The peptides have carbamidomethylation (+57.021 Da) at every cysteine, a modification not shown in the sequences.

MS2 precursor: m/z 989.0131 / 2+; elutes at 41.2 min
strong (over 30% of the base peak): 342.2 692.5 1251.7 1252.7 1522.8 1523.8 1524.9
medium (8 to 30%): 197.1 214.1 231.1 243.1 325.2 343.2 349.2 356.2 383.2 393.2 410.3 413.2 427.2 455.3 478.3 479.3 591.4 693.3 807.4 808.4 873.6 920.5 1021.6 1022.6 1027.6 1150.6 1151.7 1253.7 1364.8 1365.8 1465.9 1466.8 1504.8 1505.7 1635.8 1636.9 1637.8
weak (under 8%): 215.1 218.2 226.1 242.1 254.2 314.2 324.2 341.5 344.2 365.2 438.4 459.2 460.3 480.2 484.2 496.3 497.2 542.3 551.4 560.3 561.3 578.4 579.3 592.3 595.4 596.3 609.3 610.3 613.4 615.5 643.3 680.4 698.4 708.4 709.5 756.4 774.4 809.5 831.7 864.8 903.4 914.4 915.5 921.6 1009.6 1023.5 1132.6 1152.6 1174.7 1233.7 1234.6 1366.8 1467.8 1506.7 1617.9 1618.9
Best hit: VNQIGTLTETLDTIEMAK [0.99]
Modifications: none
Measured neutral mass: 1976.012 Da
Order taken from the database: V1-N2, A17-K18
Matched peaks:
| m/z | ion |
|---|---|
| 197.1 | b2-NH3+ |
| 214.1 | b2+ |
| 218.2 | y2+ |
| 314.2 | a3+ |
| 324.2 | b3-H2O+ |
| 325.2 | b3-NH3+ |
| 342.2 | b3+ |
| 349.2 | y3+ |
| 427.2 | a4+ |
| 438.4 | b4-NH3+ |
| 455.3 | b4+ |
| 460.3 | y4-H2O+ |
| 478.3 | y4+ |
| 479.3 | y4+ isotope |
| 484.2 | a5+ |
| 591.4 | y5+ |
| 592.3 | y5+ isotope |
| 595.4 | b6-H2O+ |
| 613.4 | b6+ |
| 692.5 | y6+ |
| 693.3 | y6+ isotope |
| 698.4 | a7+ |
| 708.4 | b7-H2O+ |
| 709.5 | b7-NH3+ |
| 807.4 | y7+ |
| 808.4 | y7+ isotope |
| 873.6 | y16-H2O++ |
| 903.4 | y8-NH3+ |
| 920.5 | y8+ |
| 921.6 | y8+ isotope |
| 1021.6 | y9+ |
| 1022.6 | y9+ isotope |
| 1132.6 | y10-H2O+ |
| 1150.6 | y10+ |
| 1151.7 | y10+ isotope |
| 1233.7 | y11-H2O+ |
| 1251.7 | y11+ |
| 1252.7 | y11+ isotope |
| 1364.8 | y12+ |
| 1365.8 | y12+ isotope |
| 1465.9 | y13+ |
| 1466.8 | y13+ isotope |
| 1504.8 | y14-H2O+ |
| 1522.8 | y14+ |
| 1523.8 | y14+ isotope |
| 1617.9 | y15-H2O+ |
| 1635.8 | y15+ |
| 1636.9 | y15+ isotope |

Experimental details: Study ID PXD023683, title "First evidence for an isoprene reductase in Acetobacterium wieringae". Recorded for this sample: organism: enrichment culture (Acetobacterium wieringae and Comamonas sp.); material: cells; medium: H2/bicarbonate minimal medium; treatment: isoprene; time: 10 days. Protease: trypsin. The measurements used Orbitrap Fusion Lumos as the mass spectrometer and HCD for fragmentation. Fragment masses are of low resolution, good to about 0.5 m/z.